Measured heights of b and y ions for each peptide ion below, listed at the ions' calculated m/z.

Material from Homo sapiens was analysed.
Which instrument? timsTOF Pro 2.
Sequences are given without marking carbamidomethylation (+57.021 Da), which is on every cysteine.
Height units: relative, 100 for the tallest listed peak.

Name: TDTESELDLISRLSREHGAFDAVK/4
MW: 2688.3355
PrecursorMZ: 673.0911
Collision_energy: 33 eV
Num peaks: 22
217.082 45 b(2)
317.218 51 y(3)
318.130 53 b(3)
432.245 55 y(4)
447.172 34 b(4)
534.204 43 b(5)
565.291 33 y(10)^2+
579.314 51 y(5)
707.372 14 y(7)
737.375 84 b(13)^2+
743.400 47 y(13)^2+
843.458 43 y(15)^2+
844.431 25 y(8)
900.000 100 y(16)^2+
957.513 29 y(17)^2+
973.474 37 y(9)
1014.055 37 y(18)^2+
1078.577 40 y(19)^2+
1122.093 48 y(20)^2+
1186.614 33 y(21)^2+
1187.069 53 b(21)^2+
1222.588 32 b(22)^2+

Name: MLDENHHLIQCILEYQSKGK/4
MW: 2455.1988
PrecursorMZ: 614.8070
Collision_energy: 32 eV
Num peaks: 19
419.261 65 y(4)
439.185 64 b(7)^2+
495.727 75 b(8)^2+
547.320 37 y(5)
613.316 98 y(10)^2+
616.298 80 b(10)^2+
696.313 77 b(11)^2+
710.383 35 y(6)
809.397 36 b(13)^2+
839.426 97 y(7)
858.959 100 y(14)^2+
873.919 86 b(14)^2+
877.362 48 b(7)
952.510 46 y(8)
990.446 89 b(8)
1065.594 38 y(9)
1103.530 31 b(9)
1106.544 28 y(18)^2+
1231.589 19 b(10)

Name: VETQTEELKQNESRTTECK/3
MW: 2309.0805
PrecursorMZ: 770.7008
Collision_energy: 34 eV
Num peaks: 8
330.166 20 b(3)
537.234 28 y(4)
559.272 43 b(5)
626.783 55 y(10)^2+
926.939 100 y(15)^2+
1002.479 51 b(17)^2+
1041.492 29 y(17)^2+
1124.500 45 y(9)

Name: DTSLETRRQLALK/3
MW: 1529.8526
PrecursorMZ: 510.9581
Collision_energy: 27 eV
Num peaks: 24
217.082 4 b(2)
260.197 7 y(2)
304.114 1 b(3)
331.234 2 y(3)
364.742 4 y(6)^2+
417.198 3 b(4)
442.793 5 y(7)^2+
444.318 4 y(4)
480.249 6 b(8)^2+
493.317 6 y(8)^2+
544.278 2 b(9)^2+
546.241 1 b(5)
557.838 16 y(9)^2+
572.377 3 y(5)
600.820 4 b(10)^2+
614.380 28 y(10)^2+
636.339 42 b(11)^2+
657.896 100 y(11)^2+
692.881 17 b(12)^2+
708.420 20 y(12)^2+
728.478 2 y(6)
803.389 2 b(7)
959.490 1 b(8)
1271.670 2 b(11)

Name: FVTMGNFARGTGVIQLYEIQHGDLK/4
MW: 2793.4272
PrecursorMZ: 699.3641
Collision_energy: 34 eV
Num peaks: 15
260.197 71 y(2)
479.232 62 b(4)
541.266 73 b(10)^2+
569.304 40 y(5)
672.351 100 y(11)^2+
697.363 71 y(6)
728.893 73 y(12)^2+
810.447 66 y(7)
939.489 42 y(8)
1049.543 91 b(19)^2+
1102.553 53 y(9)
1158.608 40 y(21)^2+
1215.637 73 y(10)
1274.652 78 y(23)^2+
1343.695 65 y(11)

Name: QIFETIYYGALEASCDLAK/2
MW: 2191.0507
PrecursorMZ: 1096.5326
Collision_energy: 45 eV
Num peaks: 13
518.261 52 b(4)
732.393 55 b(6)
764.361 32 y(7)
893.403 100 y(8)
895.456 60 b(7)
1006.487 55 y(9)
1077.525 39 y(10)
1115.541 66 b(9)
1134.546 80 y(11)
1186.578 21 b(10)
1297.609 51 y(12)
1299.662 43 b(11)
1674.804 41 y(15)

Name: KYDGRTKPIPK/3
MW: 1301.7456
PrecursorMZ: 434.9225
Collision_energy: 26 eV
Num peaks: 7
244.166 82 y(2)
407.193 76 b(3)
448.787 94 y(8)^2+
473.759 86 b(8)^2+
530.301 100 b(9)^2+
587.833 83 y(10)^2+
721.363 70 b(6)

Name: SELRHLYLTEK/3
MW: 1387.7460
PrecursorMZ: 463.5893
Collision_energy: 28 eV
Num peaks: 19
312.167 96 b(5)^2+
327.179 88 y(5)^2+
368.709 50 b(6)^2+
377.203 100 y(3)
383.721 65 y(6)^2+
450.240 76 b(7)^2+
452.250 90 y(7)^2+
486.267 59 b(4)
490.287 51 y(4)
506.782 61 b(8)^2+
586.843 32 y(9)^2+
621.828 77 b(10)^2+
623.326 53 b(5)
651.364 58 y(10)^2+
653.350 70 y(5)
736.410 53 b(6)
766.435 45 y(6)
899.473 40 b(7)
903.493 47 y(7)

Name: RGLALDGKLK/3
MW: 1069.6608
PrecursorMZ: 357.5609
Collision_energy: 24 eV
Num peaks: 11
214.130 77 b(2)
260.197 38 y(2)
327.214 100 b(3)
388.292 96 y(3)
398.251 100 b(4)
445.313 89 y(4)
511.335 50 b(5)
560.340 73 y(5)
626.362 71 b(6)
673.424 52 y(6)
744.461 68 y(7)